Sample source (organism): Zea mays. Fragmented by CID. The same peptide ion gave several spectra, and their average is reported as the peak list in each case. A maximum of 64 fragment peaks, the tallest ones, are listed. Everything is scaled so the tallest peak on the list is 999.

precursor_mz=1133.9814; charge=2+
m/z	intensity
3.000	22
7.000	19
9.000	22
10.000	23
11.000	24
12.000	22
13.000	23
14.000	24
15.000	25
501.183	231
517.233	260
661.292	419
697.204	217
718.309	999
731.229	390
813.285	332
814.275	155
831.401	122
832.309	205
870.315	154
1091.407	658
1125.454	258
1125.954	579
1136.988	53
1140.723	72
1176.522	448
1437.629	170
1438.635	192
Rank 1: VDNGDDDVGGFGGGSSLGGSGGGGGGR
Posterior probability: 90%
Not ruled out: none
Modifications: none
Calculated mass: 2265.9483 Da
Matched intensity: 88%
Bonds covered: 8 of 26
Stretches of unproven order: V1-D5, G9-F11, G12-S16, G19-S20, G21-R27
Identified fragments: 501.183 = b5, 517.233 = y7, 661.292 = y9, 718.309 = y10, 731.229 = b7, 813.285 = b8-NH3, 814.275 = b8-NH3 isotope, 831.401 = y11, 870.315 = b9-NH3, 1091.407 = b11, 1125.454 = p-NH3++, 1125.954 = p-NH3++ isotope, 1176.522 = y16, 1437.629 = y19, 1438.635 = y19 isotope